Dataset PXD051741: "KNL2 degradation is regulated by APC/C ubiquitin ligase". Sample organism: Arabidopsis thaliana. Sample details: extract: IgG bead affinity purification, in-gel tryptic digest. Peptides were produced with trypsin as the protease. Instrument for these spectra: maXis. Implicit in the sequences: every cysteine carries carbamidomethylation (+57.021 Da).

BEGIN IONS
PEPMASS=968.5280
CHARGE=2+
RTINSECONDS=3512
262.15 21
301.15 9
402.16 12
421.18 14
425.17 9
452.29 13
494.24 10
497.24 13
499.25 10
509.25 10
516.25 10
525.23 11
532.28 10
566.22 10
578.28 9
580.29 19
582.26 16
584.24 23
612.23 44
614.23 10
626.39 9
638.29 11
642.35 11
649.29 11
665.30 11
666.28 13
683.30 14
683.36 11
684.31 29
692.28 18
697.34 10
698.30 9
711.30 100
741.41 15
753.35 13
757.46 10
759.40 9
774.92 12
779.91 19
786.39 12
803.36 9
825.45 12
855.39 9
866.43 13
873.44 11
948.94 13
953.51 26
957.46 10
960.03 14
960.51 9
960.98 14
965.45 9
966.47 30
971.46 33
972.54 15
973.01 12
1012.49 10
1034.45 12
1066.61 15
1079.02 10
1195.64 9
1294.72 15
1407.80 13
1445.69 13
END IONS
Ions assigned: 262.15 y2+ +SR; 825.45 y7+; 953.51 y8+ +Q; 1066.61 y9+ +L; 1195.64 y10+ +E; 1294.72 y11+ +V; 1407.80 y12+ +I; 642.35 b6+; 741.41 b7+ +V; 960.03 prec-NH3++
Proposed peptides:
#1 ASQLEIVELQHLLEASR (0.90)
Modifications: none; Monoisotopic mass: 1935.0425 Da; Precursor error: -0.6 ppm; Matched intensity: 16%; Bond coverage: 7 of 16; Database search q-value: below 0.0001; Neutral mass: 1935.041 Da